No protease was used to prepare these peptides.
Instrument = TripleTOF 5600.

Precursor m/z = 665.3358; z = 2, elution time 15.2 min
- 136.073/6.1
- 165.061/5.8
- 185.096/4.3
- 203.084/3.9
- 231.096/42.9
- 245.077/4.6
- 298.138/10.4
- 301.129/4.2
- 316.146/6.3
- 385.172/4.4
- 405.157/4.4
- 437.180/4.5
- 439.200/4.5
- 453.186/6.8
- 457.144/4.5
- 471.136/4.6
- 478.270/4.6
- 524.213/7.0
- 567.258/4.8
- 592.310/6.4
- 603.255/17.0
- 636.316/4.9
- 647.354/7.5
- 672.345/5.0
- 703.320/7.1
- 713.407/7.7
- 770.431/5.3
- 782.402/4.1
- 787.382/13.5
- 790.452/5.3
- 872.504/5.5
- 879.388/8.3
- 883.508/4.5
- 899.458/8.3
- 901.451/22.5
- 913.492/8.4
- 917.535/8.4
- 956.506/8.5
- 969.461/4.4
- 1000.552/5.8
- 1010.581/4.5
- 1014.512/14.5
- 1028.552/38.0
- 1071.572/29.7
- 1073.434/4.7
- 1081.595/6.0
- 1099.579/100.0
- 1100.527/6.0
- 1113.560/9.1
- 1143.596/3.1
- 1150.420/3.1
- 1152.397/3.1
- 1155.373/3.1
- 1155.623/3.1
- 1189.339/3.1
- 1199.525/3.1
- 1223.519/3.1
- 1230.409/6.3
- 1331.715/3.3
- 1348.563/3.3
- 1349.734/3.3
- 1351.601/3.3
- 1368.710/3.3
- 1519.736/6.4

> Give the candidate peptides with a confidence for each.
DTVISRDIQAPD
Est. probability: 0.99

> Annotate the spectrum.
y2: 231.10
b3-H2O: 298.14
b3: 316.15
b6: 672.35
b7: 787.38
y8: 901.45
y9: 1014.51
b9: 1028.55
a10: 1071.57
b10-H2O: 1081.60
b10: 1099.58
y10: 1113.56

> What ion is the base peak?
m/z 1099.579 is identified as b10, representing the first 10 residues (DTVISRDIQA), charge 1+.

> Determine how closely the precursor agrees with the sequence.
Theoretical m/z = 665.3359, thus error = -0.1 ppm.

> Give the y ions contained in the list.
y2, y8, y9 and y10.

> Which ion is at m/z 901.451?
It is y8 at m/z 901.451: the last 8 residues (SRDIQAPD), charge 1+.